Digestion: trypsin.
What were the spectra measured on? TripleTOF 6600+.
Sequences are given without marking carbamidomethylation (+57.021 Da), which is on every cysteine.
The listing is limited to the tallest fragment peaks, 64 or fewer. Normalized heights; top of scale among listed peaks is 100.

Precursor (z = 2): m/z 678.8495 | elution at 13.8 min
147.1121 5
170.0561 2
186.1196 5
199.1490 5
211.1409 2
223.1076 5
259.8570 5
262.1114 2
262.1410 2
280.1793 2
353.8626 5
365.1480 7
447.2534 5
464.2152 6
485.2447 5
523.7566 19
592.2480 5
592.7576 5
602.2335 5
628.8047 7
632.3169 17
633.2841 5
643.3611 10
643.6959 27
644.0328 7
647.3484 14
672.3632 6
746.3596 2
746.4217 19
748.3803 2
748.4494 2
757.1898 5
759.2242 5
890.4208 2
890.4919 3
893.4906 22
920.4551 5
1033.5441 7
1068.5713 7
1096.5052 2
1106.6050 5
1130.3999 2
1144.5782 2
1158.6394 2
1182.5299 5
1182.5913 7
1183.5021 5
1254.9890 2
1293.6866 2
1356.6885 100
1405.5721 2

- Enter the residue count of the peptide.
  12 residues.

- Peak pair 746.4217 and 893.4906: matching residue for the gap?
  For a gap of 147.0689, the match is phenylalanine (F), with residue mass 147.0684.

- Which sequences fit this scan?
  SYNVFVGKDATR 0.99

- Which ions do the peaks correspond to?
  647.3484 y6, 746.4217 y7, 893.4906 y8, 447.2534 y8++, 1106.6050 y10, 365.1480 b3, 464.2152 b4, 1182.5913 b11, 223.1076 a2